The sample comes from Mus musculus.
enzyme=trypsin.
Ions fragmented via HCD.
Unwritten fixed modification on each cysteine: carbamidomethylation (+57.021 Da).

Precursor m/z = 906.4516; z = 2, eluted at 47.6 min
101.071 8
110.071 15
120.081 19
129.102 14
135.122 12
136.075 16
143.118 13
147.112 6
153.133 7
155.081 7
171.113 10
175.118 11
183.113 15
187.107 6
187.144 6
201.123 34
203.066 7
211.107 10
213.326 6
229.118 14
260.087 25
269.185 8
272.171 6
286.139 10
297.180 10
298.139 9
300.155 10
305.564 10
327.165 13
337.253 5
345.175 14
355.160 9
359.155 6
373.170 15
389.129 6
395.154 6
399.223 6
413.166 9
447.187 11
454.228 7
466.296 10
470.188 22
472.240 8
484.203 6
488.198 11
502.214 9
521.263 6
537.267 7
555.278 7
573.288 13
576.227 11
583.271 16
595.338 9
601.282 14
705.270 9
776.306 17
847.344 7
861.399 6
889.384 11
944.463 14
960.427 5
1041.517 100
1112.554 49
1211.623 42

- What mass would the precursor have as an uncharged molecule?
  1810.889 Da, obtained as 2 × (m/z − 1.00728).

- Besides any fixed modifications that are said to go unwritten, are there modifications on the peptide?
  Yes. On the peptide: a heavy SILAC label on K17.

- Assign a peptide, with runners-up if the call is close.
  1. EVSDGIVAPGYEEEALK(+6) [0.99]

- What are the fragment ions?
  153.13: y1+, 337.25: y3+, 466.30: y4+, 595.34: y5+, 944.46: y8+, 1041.52: y9+, 521.26: y9++, 1112.55: y10+, 1211.62: y11+, 229.12: b2+, 488.20: b5+, 601.28: b6+, 135.12: y1-H2O+, 211.11: b2-H2O+, 298.14: b3-H2O+, 413.17: b4-H2O+, 470.19: b5-H2O+, 583.27: b6-H2O+, 201.12: a2+, 573.29: a6+, 143.12: internal GI-CO, 155.08: internal PG, 171.11: internal GI, 187.11: internal VS, 203.07: internal SD, 260.09: internal SDG, 286.14: internal DGI, 359.16: internal VSDG, 373.17: internal SDGI, 447.19: internal PGYE, 576.23: internal PGYEE, 705.27: internal PGYEEE, 136.08: immonium Y

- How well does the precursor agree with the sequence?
  Theoretical m/z = 906.4539, thus error = -2.5 ppm.

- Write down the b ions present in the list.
  b2, b5 and b6.

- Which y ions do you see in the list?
  y1, y3, y4, y5, y8, y9, y10 and y11.